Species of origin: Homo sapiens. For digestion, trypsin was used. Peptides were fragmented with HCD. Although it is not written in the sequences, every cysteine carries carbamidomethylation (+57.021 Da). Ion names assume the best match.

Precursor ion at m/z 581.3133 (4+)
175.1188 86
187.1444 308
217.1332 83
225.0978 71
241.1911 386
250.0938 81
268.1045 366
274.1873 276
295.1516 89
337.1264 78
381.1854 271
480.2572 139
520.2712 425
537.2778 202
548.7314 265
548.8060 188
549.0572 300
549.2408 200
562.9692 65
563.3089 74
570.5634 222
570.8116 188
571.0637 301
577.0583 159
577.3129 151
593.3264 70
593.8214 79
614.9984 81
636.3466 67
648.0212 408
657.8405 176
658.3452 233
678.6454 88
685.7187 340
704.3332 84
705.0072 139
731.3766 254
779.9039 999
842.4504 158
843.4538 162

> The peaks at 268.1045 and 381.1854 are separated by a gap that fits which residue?
A difference of 113.0809 is observed; it matches leucine or isoleucine (L/I), residue mass 113.0841.

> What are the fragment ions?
{"y14^2+": 779.9039, "y14^3+": 520.2712, "y18^3+": 648.0212, "b2": 268.1045, "y19^3+": 685.7187, "y20^4+ 13C": 549.0572, "y2": 274.1873, "b3": 381.1854, "y13^2+": 731.3766, "y12^2+ 13C": 658.3452, "b5": 537.2778, "y20^4+": 548.8060, "y12^2+": 657.8405, "precursor-NH3^4+": 577.0583, "precursor-NH3^4+ 13C": 577.3129, "b4": 480.2572, "y1": 175.1188, "b2-H2O": 250.0938, "y17^3+": 614.9984, "y15^3+ 13C": 563.3089, "y11^2+": 593.3264, "b6": 636.3466, "y15^3+": 562.9692}

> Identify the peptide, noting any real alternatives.
(+43.01)-SHLVGVKPFEADRANVVGEVR - 99%